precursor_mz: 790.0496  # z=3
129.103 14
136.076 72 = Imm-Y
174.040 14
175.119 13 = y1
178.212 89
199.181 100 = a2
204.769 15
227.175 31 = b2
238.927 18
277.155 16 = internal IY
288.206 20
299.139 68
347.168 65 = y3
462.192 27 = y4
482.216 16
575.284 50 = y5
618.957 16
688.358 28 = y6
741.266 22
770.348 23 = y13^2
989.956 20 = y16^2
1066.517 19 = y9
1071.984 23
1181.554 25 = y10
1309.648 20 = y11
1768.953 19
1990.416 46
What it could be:
1. IIYYYLDDKDNTYLLDGDR 0.99
PTMs: none; Chemical formula: C108H158N24O36; Calculated mass: 2367.1271 Da; Matched intensity: 57%; Bonds covered: 11 of 18; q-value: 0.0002; Protein's organism: Trichoplusia ni; Residues the ladder does not order: Y4-L6, N11-Y13, G17-D18

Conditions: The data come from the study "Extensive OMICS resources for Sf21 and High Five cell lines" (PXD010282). Species in the dataset: Spodoptera frugiperda and Trichoplusia ni. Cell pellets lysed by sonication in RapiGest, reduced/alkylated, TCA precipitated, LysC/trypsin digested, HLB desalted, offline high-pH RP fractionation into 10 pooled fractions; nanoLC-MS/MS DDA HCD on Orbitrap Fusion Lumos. Sample conditions: strain: High Five; material: cells; extract: tryptic peptides, high pH reversed-phase prefractionated; method: MaxQuant Andromeda peak list, HCD FTMS. Protease used: trypsin. Charge deconvolution was applied to those fragments whose charge was readable.